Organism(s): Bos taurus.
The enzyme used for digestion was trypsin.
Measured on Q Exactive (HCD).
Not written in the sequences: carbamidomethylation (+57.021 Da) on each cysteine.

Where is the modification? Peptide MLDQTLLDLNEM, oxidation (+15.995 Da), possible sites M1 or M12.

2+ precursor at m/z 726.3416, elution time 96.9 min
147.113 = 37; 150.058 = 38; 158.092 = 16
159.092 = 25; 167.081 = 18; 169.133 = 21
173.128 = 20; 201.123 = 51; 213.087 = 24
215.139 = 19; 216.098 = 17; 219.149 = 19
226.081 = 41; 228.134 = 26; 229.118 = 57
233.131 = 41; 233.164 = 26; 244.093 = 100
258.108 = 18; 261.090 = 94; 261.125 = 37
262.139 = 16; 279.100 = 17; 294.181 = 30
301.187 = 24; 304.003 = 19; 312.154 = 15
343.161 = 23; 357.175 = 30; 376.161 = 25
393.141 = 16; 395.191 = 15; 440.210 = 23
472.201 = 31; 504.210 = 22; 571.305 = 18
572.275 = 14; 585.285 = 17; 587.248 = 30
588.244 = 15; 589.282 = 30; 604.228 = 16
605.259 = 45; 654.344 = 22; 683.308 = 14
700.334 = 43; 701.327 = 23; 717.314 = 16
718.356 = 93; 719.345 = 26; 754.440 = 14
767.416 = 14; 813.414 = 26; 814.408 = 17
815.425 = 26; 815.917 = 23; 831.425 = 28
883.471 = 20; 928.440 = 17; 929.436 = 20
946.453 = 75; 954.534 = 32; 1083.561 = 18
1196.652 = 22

The modification lies on M1, hence M(+15.99)LDQTLLDLNEM. The signal assigned to y1+ at 150.058, b2+ at 261.125 and b5+ at 605.259 is compatible with M1 and not with M12.

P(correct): 0.99
Peak annotations:
261.090  y2-H2O+
946.453  b8+
605.259  b5+
700.334  b6-H2O+
233.131  a2+
150.058  y1+
261.125  b2+
472.201  int DLNE
587.248  b5-H2O+
357.175  int LDQ
831.425  b7+
813.414  b7-H2O+
440.210  b4-CH4SO+
343.161  int DLN
654.344  b6-CH4SO+
504.210  b4+
929.436  b8-NH3+
928.440  b8-H2O+
279.100  y2+
814.408  b7-NH3+
393.141  y3+
717.314  y6-NH3+
604.228  y5-NH3+
312.154  b3-CH4SO+